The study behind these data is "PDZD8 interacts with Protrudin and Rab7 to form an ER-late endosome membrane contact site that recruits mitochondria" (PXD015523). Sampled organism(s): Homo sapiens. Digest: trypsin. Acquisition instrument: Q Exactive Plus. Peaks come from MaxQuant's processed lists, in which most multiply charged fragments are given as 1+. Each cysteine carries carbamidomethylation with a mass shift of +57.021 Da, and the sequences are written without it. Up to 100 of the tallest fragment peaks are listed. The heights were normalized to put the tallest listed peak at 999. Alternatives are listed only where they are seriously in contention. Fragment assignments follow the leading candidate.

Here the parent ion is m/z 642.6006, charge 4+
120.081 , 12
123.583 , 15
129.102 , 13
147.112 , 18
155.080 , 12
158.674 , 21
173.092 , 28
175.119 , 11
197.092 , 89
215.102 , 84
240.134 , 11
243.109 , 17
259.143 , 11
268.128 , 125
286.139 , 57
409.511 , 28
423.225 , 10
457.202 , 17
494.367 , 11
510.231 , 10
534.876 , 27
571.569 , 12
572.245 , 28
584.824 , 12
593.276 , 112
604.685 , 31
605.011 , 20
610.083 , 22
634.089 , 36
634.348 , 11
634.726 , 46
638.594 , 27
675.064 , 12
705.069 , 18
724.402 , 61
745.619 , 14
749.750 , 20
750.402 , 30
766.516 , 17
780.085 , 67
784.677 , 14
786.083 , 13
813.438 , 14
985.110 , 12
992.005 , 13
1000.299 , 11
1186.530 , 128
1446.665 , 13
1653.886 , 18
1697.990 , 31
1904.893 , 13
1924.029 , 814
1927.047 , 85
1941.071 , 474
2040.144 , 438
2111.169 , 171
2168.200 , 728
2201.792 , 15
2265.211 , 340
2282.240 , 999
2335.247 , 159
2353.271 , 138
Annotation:
y_1 +R	175.119
y_15	1697.990
y_16+++ +N	604.685
y_17 +E	1941.071
y_18 +V	2040.144
y_19 +A	2111.169
y_20 +G	2168.200
y_21 +N	2282.240
y_22 +A	2353.271
b_2 +[+42.0106]-AT	215.102
b_3 +A	286.139
b_5 +NG	457.202
y_17-NH3	1924.029
y_21-NH3	2265.211
y_22-H2O	2335.247
b_2-H2O	197.092
b_3-H2O	268.128
b_6-H2O	510.231
int. TA-H2O	155.080
int. TA	173.092
int. ANG	243.109
Hits:
1) [+42.0106]-ATANGAVENGQPDRKPPALPRPIR, fairly confident, 90%
Calculated monoisotopic mass: 2566.3728 Da; Intensity explained: 81%; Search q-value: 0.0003; Species: Homo sapiens; Measured neutral mass: 2566.373 Da